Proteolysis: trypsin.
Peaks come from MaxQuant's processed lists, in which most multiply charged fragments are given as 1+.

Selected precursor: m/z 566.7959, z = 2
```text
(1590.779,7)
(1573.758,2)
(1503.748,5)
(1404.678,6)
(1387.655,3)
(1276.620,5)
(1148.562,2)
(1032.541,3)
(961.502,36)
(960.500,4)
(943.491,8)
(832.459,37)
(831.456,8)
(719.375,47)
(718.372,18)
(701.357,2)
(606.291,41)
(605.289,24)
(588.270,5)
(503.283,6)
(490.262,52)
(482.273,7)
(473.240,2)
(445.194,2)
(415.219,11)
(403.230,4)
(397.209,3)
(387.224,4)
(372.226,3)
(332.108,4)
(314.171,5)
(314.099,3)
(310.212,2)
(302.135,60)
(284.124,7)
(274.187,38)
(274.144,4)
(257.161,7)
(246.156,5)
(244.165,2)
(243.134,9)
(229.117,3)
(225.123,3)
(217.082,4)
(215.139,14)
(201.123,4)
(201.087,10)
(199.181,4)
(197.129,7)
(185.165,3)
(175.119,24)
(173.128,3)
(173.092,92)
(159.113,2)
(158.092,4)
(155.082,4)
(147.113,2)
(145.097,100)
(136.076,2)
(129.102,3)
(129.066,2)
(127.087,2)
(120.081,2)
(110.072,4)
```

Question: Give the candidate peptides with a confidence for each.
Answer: {"TAELIDSEVR": "99%"}

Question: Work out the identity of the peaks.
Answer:
* 175.119 = y1
* 274.187 = y2
* 403.230 = y3
* 490.262 = y4
* 605.289 = y5
* 718.372 = y6
* 831.456 = y7
* 960.500 = y8
* 173.092 = b2
* 302.135 = b3
* 415.219 = b4
* 158.092 = y1-NH3
* 257.161 = y2-NH3
* 473.240 = y4-NH3
* 155.082 = b2-H2O
* 284.124 = b3-H2O
* 397.209 = b4-H2O
* 145.097 = a2
* 387.224 = a4
* 201.087 = AE internal
* 201.123 = ID-CO internal
* 215.139 = EL-CO internal
* 217.082 = SE internal
* 225.123 = EL-H2O internal
* 229.117 = ID internal
* 243.134 = EL internal
* 314.099 = DSE-H2O internal
* 314.171 = AEL internal
* 332.108 = DSE internal
* 445.194 = IDSE internal

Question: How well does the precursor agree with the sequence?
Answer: The theoretical value, m/z 566.7959, yields a relative error of +0.1 ppm.

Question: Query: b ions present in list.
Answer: b2, b3 and b4.